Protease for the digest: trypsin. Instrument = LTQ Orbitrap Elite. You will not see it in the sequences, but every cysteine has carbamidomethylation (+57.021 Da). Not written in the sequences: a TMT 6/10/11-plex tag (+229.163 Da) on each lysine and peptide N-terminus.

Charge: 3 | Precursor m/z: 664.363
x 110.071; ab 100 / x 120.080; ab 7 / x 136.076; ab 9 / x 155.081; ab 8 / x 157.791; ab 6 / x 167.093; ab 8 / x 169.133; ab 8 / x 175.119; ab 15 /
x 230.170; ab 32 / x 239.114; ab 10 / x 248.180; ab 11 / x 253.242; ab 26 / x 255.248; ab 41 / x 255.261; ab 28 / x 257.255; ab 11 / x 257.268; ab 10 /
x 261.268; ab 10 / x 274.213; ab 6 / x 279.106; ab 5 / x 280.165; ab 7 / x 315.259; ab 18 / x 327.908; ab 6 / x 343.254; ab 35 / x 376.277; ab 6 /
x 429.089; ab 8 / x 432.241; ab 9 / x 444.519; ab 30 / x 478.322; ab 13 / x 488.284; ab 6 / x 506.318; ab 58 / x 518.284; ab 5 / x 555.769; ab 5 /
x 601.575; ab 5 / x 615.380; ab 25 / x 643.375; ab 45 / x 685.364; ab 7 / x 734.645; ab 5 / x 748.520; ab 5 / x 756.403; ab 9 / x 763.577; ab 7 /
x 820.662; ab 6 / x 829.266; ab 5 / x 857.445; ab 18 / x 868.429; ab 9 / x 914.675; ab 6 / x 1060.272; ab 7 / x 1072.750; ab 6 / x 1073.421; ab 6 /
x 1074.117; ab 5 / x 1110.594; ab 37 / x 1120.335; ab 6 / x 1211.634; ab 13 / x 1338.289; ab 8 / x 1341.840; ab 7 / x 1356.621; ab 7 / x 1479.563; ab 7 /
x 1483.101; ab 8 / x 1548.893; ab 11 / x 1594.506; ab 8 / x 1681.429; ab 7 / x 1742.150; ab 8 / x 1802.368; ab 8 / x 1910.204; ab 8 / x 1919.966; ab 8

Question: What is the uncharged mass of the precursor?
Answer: Take the m/z, subtract 1.00728, multiply what remains by 3, and you get 1990.067 Da.

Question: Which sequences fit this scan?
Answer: IYHHTGPVTAFYSLR
Chance of being right: 0.99

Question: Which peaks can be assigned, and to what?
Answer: imm. H at 110.071 | b2 at 506.318 | b3 at 643.375 | y10 at 1110.594 | b1 at 343.254 | tag ion at 230.170 | a3 at 615.380 | y7 at 857.445 | a1 at 315.259 | y1 at 175.119 | y11 at 1211.634 | a2 at 478.322 | int HT at 239.114 | b5-H2O^2 at 432.241 | y6 at 756.403 | imm. Y at 136.076 | int GP at 155.081 | imm. F at 120.080 | y5 at 685.364 | b7^2 at 518.284